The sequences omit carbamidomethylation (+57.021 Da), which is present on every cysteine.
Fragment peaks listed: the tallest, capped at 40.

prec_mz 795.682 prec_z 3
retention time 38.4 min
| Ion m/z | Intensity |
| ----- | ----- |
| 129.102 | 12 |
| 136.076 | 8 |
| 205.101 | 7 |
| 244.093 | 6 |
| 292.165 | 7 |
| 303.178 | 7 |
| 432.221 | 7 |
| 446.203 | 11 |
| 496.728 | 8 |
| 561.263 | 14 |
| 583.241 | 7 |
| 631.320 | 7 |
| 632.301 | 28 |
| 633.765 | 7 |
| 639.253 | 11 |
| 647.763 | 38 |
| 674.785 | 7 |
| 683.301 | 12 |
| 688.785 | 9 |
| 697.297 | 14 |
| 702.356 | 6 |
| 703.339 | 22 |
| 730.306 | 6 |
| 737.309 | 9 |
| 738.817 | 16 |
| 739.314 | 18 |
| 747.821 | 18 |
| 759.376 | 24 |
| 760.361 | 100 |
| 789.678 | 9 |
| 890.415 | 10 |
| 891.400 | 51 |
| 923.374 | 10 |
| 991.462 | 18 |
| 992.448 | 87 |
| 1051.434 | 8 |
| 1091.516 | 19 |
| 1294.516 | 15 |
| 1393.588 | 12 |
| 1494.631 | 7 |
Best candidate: YKDSNEGEQNEVTMGAAEQ(+0.98)QR
Posterior probability: 90%
Could also be: YKDSNEGEQNEVTMGAAEQQ(+0.98)R (prob. 5%)
The fragments leave the site open.
Modified residues: deamidation on Q19
Molecular formula: C95H149N29O41S
Monoisotopic mass: 2384.0186 Da
Explained intensity: 83%
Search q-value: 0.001
Source protein: Pre-mRNA-splicing factor ATP-dependent RNA helicase-like protein cdc28 (cdc28, Q10752)
Position in protein: 328-348
Organism: Schizosaccharomyces pombe
Measured neutral mass: 2384.024 Da
Peak annotations (top candidate):
136.076	imm(Y)
244.093	internal-NE
292.165	b2
303.178	y2
432.221	y3
446.203	y8^2+
496.728	y9^2+
561.263	y4
583.241	b10^2+
632.301	y5
639.253	b11-NH3^2+
647.763	b11^2+
688.785	b12-NH3^2+
697.297	b12^2+
703.339	y6
737.309	b6
738.817	b13-H2O^2+
739.314	b13-NH3^2+
747.821	b13^2+
760.361	y7
789.678	p-H2O^3+
891.400	y8
923.374	b8
992.448	y9
1051.434	b9
1091.516	y10
1294.516	b11
1393.588	b12
1494.631	b13

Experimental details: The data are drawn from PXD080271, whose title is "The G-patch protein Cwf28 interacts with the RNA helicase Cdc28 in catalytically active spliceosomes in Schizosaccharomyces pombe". The sample comes from Schizosaccharomyces pombe. Sample conditions: strain: h- cwf28-TAP::KanMX4; genotype: Cwf28 C-terminally TAP-tagged; material: tandem affinity purification eluate from cells; treatment: bait: Cwf28-TAP; medium: YE + 5S, 32 °C; extract: tandem affinity purification, tryptic digest. Protease used: trypsin. Fragmentation was carried out by HCD, with LTQ Orbitrap Elite as the instrument.